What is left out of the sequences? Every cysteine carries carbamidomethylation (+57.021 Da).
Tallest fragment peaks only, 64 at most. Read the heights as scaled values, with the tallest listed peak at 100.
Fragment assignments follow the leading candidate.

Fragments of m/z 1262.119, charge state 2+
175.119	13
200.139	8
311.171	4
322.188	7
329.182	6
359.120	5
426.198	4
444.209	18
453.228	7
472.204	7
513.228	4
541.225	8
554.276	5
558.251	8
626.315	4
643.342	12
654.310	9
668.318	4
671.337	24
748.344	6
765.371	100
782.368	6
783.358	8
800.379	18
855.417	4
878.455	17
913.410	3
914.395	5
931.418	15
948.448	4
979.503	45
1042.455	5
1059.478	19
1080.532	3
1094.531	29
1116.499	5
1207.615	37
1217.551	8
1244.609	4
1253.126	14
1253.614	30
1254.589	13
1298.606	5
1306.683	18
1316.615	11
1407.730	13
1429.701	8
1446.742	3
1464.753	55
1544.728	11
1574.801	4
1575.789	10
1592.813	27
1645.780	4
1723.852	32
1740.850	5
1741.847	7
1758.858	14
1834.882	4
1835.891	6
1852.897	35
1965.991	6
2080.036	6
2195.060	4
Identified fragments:
175.119: y1
322.188: y2
453.228: y3
554.276: y4
668.318: y5
765.371: y6
878.455: y7
979.503: y8
1094.531: y9
1207.615: y10
1306.683: y11
1407.730: y12
1464.753: y13
1592.813: y14
1723.852: y15
1852.897: y16
1965.991: y17
2080.036: y18
2195.060: y19
200.139: b2
329.182: b3
444.209: b4
558.251: b5
671.337: b6
800.379: b7
931.418: b8
1059.478: b9
1116.499: b10
1217.551: b11
1316.615: b12
1429.701: b13
1544.728: b14
1645.780: b15
1758.858: b16
748.344: y6-NH3
1446.742: y13-H2O
1574.801: y14-H2O
1575.789: y14-NH3
1834.882: y16-H2O
311.171: b3-H2O
426.198: b4-H2O
541.225: b5-NH3
654.310: b6-NH3
782.368: b7-H2O
783.358: b7-NH3
913.410: b8-H2O
914.395: b8-NH3
1042.455: b9-NH3
1298.606: b12-H2O
1740.850: b16-H2O
1741.847: b16-NH3
643.342: a6
359.120: int(EDN)
472.204: int(EDNI)
1835.891: y16-H2O 13C
Rank 1: AKEDNIEMQGTVLDTLPNTMFR (confident, 99%)
Modified residues: none | Formula: C107H175N29O37S2 | Share of listed intensity explained: 90% | Taxon: Photorhabdus laumondii | Order not shown by the fragments: A1-K2

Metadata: The biological material was derived from Photorhabdus laumondii. The sample was digested using trypsin. Analysis was carried out on Q Exactive.